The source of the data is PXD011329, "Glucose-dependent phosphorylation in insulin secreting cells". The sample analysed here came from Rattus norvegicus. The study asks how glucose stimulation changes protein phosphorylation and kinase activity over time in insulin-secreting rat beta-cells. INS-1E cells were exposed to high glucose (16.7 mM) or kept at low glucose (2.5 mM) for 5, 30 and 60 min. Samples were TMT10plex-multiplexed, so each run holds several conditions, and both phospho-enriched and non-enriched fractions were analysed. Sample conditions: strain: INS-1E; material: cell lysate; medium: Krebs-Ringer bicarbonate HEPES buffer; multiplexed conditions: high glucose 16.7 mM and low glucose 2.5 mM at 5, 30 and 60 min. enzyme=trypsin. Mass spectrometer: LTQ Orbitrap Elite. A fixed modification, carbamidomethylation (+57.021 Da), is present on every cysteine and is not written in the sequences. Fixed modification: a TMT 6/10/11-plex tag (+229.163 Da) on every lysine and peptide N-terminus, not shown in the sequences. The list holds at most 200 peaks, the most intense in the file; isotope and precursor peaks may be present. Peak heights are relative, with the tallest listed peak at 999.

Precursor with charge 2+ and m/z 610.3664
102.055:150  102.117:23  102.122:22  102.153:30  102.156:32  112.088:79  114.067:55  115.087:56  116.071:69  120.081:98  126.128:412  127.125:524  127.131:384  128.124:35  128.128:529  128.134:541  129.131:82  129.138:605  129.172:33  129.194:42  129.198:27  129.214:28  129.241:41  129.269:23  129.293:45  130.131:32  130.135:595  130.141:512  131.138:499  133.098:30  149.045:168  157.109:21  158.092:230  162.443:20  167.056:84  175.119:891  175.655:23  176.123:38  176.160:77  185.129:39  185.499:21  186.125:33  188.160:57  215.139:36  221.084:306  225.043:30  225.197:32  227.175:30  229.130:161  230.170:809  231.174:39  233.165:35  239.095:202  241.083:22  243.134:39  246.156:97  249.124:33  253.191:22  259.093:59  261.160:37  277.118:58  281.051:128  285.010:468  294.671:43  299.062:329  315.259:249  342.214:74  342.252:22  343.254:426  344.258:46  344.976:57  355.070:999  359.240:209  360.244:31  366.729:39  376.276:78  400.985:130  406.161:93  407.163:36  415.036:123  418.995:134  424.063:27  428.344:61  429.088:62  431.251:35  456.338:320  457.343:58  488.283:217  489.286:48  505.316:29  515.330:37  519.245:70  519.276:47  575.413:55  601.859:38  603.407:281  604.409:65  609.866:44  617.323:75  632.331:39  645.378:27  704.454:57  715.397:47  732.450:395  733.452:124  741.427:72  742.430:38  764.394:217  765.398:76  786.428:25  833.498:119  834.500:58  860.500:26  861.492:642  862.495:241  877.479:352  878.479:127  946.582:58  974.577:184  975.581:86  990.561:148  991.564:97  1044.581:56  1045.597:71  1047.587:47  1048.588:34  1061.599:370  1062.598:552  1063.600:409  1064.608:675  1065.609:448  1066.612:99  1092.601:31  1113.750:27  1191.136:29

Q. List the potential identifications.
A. LLFEELAR, very high, 99%

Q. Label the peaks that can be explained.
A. 102.06: imm E, 112.09: imm R-NH3, 120.08: imm F, 126.13: tag reporter, 127.13: tag reporter, 127.13: tag reporter, 128.12: tag reporter, 128.13: tag reporter, 128.13: tag reporter, 129.13: tag reporter, 129.14: tag reporter, 130.13: tag reporter, 130.14: tag reporter, 130.14: tag reporter, 131.14: tag reporter, 157.11: y1-H2O+, 158.09: y1-NH3+, 175.12: y1+, 176.12: y1+ isotope, 229.13: y2-NH3+, 230.17: tag ion, 231.17: tag ion isotope, 246.16: y2+, 315.26: a1+, 342.21: y3-NH3+, 343.25: b1+, 344.26: b1+ isotope, 359.24: y3+, 360.24: y3+ isotope, 406.16: internal FEE, 407.16: internal FEE isotope, 428.34: a2+, 456.34: b2+, 457.34: b2+ isotope, 488.28: y4+, 489.29: y4+ isotope, 519.25: internal LFEE, 575.41: a3+, 601.86: precursor-NH3++, 603.41: b3+, 604.41: b3+ isotope, 617.32: y5+, 704.45: a4+, 732.45: b4+, 733.45: b4+ isotope, 764.39: y6+, 765.40: y6+ isotope, 833.50: a5+, 834.50: a5+ isotope, 861.49: b5+, 862.50: b5+ isotope, 877.48: y7+, 878.48: y7+ isotope, 946.58: a6+, 974.58: b6+, 975.58: b6+ isotope